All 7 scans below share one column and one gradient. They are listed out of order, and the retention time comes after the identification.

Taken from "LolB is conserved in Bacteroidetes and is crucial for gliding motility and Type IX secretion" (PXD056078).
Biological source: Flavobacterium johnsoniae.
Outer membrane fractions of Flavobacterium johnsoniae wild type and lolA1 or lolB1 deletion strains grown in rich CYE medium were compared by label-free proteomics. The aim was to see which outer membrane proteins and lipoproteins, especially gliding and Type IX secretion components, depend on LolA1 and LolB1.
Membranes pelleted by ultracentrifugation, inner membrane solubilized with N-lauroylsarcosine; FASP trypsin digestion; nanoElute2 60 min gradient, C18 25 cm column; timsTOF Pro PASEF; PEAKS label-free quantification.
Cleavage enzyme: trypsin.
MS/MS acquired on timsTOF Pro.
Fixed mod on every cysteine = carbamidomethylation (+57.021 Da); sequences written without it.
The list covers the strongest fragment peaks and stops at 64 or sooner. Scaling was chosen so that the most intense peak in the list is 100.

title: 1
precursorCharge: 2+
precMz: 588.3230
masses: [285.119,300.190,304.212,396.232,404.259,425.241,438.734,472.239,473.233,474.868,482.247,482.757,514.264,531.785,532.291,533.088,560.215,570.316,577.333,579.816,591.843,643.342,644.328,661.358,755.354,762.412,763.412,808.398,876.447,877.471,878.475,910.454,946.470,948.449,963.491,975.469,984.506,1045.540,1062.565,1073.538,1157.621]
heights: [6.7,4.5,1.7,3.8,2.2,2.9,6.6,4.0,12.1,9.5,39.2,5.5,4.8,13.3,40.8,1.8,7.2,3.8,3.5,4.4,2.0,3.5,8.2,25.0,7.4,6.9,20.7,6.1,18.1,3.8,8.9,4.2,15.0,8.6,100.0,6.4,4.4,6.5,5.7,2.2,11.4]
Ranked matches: {"LVSNTEQTKR": "99%"}
Peak assignments: {"y(3)": 404.26, "y(5)": 661.36, "y(6)": 762.41, "y(7)": 876.45, "y(7)(2+)": 438.73, "y(8)": 963.49, "y(8)(2+)": 482.25, "y(9)": 1062.57, "y(9)(2+)": 531.79, "b(3)": 300.19, "b(6)": 644.33, "y(5)-18": 643.34, "y(8)-17": 946.47, "y(8)-18(2+)": 473.23, "y(9)-17": 1045.54, "b(4)-18": 396.23, "b(7)-17": 755.35, "b(9)-17": 984.51, "p-17(2+)": 579.82}
tR = 4.9 min

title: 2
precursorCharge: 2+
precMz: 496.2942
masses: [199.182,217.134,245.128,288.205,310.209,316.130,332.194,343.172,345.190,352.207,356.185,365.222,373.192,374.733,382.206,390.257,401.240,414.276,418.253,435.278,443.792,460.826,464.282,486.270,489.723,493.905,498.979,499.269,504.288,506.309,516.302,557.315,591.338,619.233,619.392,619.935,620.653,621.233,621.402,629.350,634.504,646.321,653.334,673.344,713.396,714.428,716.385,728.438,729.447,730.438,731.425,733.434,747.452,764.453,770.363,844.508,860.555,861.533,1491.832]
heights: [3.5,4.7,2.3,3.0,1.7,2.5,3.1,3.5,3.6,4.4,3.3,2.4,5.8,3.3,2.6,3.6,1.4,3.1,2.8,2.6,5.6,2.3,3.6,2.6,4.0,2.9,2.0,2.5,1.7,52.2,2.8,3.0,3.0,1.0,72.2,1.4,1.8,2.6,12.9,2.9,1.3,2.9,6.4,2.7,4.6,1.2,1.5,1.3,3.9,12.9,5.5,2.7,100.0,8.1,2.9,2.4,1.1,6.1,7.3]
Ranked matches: {"MLQIAFIR": "99%"}
Peak assignments: {"y(2)": 288.21, "y(3)": 435.28, "y(4)": 506.31, "y(5)": 619.39, "y(6)": 747.45, "b(2)": 245.13, "b(3)": 373.19, "b(4)": 486.27, "b(5)": 557.32, "y(3)-17": 418.25, "y(6)-17": 730.44, "a(2)": 217.13, "a(3)": 345.19}
tR = 44.7 min

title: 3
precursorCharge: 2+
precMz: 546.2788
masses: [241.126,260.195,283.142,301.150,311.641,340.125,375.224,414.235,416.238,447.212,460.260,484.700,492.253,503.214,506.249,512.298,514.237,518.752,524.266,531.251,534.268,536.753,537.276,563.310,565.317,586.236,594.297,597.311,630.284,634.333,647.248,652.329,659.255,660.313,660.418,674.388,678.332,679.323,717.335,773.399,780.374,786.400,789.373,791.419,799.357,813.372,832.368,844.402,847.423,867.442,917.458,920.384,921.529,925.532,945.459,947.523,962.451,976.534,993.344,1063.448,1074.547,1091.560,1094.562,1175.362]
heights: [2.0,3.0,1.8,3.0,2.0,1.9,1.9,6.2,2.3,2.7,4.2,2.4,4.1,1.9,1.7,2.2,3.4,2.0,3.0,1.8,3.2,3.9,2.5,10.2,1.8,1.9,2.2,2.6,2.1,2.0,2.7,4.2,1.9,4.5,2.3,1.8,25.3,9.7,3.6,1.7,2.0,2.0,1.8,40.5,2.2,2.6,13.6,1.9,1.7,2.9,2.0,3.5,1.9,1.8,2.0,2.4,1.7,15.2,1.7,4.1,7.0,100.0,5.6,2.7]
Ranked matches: {"DGKIDTSDIK": "99%"}
Peak assignments: {"y(2)": 260.20, "y(3)": 375.22, "y(5)": 563.31, "y(6)": 678.33, "y(7)": 791.42, "y(8)(2+)": 460.26, "y(9)": 976.53, "b(3)": 301.15, "b(4)": 414.24, "b(7)": 717.34, "b(8)": 832.37, "b(9)": 945.46, "y(6)-18": 660.31, "y(7)-18": 773.40, "b(3)-18": 283.14, "a(9)": 917.46, "p-18(2+)": 537.28, "p": 1091.56}
tR = 15.3 min

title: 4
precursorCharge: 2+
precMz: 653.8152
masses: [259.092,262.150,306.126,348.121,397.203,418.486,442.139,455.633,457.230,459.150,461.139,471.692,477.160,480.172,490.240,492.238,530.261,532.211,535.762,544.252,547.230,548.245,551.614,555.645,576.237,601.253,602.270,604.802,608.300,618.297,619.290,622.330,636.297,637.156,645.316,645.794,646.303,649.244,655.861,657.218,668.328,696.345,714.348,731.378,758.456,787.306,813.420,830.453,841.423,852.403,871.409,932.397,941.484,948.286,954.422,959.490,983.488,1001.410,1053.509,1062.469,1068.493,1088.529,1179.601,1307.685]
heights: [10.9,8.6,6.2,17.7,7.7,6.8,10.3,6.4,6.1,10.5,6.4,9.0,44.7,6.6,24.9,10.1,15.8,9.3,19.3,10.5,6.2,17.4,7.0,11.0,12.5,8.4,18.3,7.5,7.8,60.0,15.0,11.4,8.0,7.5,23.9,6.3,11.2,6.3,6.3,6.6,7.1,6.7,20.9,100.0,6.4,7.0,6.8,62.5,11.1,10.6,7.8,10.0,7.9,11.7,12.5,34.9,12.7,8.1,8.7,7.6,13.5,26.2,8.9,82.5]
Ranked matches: {"SMEEVLQNNSR": "90%"}
Peak assignments: {"y(2)": 262.15, "y(4)": 490.24, "y(5)": 618.30, "y(6)": 731.38, "y(7)": 830.45, "y(8)": 959.49, "y(9)": 1088.53, "b(3)": 348.12, "b(4)": 477.16, "b(5)": 576.24, "y(6)-17": 714.35, "y(7)-17": 813.42, "y(8)-18": 941.48, "y(9)-18(2+)": 535.76, "b(4)-18": 459.15, "int. EE": 259.09}
tR = 23.2 min

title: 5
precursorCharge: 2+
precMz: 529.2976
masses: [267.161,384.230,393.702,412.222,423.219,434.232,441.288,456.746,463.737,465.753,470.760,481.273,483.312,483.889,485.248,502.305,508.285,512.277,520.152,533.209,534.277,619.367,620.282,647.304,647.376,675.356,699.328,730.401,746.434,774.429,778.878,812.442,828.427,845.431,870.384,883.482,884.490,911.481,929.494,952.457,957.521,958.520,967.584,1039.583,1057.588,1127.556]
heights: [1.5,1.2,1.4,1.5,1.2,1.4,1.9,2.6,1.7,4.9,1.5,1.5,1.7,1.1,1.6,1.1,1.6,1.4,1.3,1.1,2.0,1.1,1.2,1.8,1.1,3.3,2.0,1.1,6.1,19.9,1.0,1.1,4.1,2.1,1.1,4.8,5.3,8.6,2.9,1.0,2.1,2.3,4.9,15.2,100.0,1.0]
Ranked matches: {"VLNRYQHK": "98%"}
Peak assignments: {"y(6)": 845.43, "y(6)(2+)": 423.22, "y(7)": 958.52, "b(4)": 483.31, "b(6)": 774.43, "b(7)": 911.48, "y(6)-17": 828.43, "a(6)": 746.43, "a(7)": 883.48, "p": 1057.59, "a(7) iso1": 884.49}
tR = 1.4 min

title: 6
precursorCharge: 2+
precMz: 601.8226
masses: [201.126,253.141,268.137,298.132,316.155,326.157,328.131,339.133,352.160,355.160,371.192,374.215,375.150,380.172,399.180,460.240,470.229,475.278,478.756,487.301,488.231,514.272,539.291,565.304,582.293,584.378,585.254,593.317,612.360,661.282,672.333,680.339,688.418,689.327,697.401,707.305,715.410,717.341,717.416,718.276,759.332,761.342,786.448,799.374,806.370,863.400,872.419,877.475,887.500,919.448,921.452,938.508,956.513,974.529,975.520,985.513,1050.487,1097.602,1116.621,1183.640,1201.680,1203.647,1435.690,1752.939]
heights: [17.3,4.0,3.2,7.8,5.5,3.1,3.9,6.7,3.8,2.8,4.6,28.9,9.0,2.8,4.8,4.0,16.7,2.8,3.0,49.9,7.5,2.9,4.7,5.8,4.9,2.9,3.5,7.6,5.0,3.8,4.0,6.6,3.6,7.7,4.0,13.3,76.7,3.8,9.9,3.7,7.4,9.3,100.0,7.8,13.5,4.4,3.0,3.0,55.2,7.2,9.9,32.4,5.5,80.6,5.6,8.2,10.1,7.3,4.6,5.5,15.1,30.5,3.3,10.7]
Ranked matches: {"DLSTADLIAQR": "99%"}
Peak assignments: {"y(3)": 374.22, "y(4)": 487.30, "y(6)": 715.41, "y(7)": 786.45, "y(8)": 887.50, "y(9)": 974.53, "b(3)": 316.16, "b(5)": 488.23, "y(6)-18": 697.40, "y(9)-18": 956.51, "y(9)-18(2+)": 478.76, "b(5)-18": 470.23, "b(6)-18": 585.25, "a(2)": 201.13, "a(5)": 460.24, "p-17(2+)": 593.32, "int. STAD": 375.15}
tR = 34.4 min

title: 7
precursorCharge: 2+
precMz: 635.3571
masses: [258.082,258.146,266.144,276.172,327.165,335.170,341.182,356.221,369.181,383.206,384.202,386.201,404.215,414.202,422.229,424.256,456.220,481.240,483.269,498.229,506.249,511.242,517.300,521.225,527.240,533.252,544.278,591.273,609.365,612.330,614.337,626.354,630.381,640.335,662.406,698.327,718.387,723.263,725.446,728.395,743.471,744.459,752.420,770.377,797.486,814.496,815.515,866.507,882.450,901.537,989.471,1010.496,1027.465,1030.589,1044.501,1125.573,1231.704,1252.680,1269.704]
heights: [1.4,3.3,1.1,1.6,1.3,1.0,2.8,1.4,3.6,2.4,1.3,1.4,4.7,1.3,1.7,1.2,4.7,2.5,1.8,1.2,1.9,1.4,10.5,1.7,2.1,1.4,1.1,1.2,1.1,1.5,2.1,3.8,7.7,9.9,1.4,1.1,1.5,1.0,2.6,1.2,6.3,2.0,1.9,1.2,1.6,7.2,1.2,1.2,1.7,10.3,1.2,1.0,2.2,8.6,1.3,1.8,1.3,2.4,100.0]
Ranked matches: {"[-17.0265]-QKESALLLEQK": "99%"}
Peak assignments: {"y(3)": 404.22, "y(4)": 517.30, "y(5)": 630.38, "y(6)": 743.47, "y(7)": 814.50, "y(8)": 901.54, "y(9)": 1030.59, "b(3)": 369.18, "b(5)": 527.24, "b(6)": 640.34, "b(8)": 866.51, "y(2)-17": 258.15, "y(3)-18": 386.20, "y(6)-18": 725.45, "y(7)-17": 797.49, "a(3)": 341.18, "p-18(2+)": 626.35, "p": 1269.70, "int. LLE": 356.22}
tR = 29.6 min